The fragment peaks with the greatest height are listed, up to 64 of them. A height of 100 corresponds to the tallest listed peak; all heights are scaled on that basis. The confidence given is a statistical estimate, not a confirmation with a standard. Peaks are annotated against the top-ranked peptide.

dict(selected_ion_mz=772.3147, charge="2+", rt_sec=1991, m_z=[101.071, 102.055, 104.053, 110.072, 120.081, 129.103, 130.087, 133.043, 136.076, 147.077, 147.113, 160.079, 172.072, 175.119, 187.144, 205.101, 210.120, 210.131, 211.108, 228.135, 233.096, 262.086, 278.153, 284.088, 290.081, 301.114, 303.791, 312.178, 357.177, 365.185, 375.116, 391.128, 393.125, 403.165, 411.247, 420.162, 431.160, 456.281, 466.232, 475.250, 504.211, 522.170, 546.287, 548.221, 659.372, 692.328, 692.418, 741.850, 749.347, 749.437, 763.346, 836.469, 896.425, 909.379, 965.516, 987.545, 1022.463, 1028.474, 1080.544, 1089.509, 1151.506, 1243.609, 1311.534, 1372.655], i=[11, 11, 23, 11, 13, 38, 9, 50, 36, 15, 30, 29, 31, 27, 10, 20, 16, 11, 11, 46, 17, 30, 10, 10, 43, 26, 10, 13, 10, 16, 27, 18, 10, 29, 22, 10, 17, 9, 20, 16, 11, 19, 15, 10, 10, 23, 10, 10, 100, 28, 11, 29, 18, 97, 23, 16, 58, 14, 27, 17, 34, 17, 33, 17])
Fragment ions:
- 147.113: y1 +K
- 278.153: y2 +M
- 365.185: y3 +S
- 466.232: y4 +T
- 692.328: y6 +PE
- 749.347: y7 +G
- 909.379: y8 +C(+57.02)
- 1022.463: y9 +L
- 1151.506: y10 +E
- 1311.534: y11 +C(+57.02)
- 233.096: b2 +MT
- 393.125: b3 +C(+57.02)
- 522.170: b4 +E
- 129.103: y1-H2O
- 130.087: y1-NH3
- 375.116: b3-H2O
- 205.101: a2
- 391.128: int TC(+57.02)E
- 403.165: int C(+57.02)EL
- 504.211: int TC(+57.02)EL
- 102.055: Imm-E
- 104.053: Imm-M
- 133.043: Imm-C(cam)
Candidate peptides:
1) MTC(+57.02)ELC(+57.02)GPETSMK, probability 0.90
PTMs: carbamidomethylation on C3 and carbamidomethylation on C6
Formula: C60H102N16O23S4
Precursor mass error: -2.5 ppm
Share of listed intensity explained: 48%
Cleavages seen: 10 of 12

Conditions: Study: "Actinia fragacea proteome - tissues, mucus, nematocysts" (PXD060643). In terms of species, the sample is from Actinia fragacea. Conditions of this sample: extract: SDT buffer protein extract, trypsin digest. Enzyme used for proteolysis: trypsin. Peptides were fragmented with HCD and the spectra were recorded on Q Exactive HF.